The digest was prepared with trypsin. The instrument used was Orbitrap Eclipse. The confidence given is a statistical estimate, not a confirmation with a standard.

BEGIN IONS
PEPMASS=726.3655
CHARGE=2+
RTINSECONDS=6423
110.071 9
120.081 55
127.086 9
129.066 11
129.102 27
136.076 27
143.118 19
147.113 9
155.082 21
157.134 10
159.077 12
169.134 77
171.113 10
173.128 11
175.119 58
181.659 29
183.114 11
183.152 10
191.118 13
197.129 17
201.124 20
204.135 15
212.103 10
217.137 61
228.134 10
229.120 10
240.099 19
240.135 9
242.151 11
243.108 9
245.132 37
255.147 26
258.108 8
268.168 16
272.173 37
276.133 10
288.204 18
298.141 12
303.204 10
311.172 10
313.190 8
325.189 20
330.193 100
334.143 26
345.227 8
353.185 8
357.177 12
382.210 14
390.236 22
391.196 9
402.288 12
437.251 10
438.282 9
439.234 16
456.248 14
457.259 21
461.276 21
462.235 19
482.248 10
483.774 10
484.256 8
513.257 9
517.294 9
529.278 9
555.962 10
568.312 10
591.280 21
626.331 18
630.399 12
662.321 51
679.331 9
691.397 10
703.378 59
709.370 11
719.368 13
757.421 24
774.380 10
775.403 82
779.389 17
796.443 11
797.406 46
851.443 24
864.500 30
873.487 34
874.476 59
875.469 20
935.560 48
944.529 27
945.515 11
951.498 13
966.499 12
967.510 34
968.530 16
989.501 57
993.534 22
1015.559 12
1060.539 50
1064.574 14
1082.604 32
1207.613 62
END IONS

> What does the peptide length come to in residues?
Length: 13 residues.

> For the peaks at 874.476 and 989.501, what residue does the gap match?
Measured gap 115.025 versus residue mass 115.027: a match to aspartate (D).

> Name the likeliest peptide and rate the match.
1. LMFADVLAEASER, 99%

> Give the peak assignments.
y1 at 175.119; y3 at 391.196; y4 at 462.235; y5 at 591.280; y6 at 662.321; y7 at 775.403; y8 at 874.476; y9 at 989.501; y10 at 1060.539; y11 at 1207.613; b2 at 245.132; a2 at 217.137; int. FAD at 334.143; F immonium at 120.081

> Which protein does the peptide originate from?
Uncharacterized protein Rv0968 (Rv0968, P9WKL9), residues 67 to 79.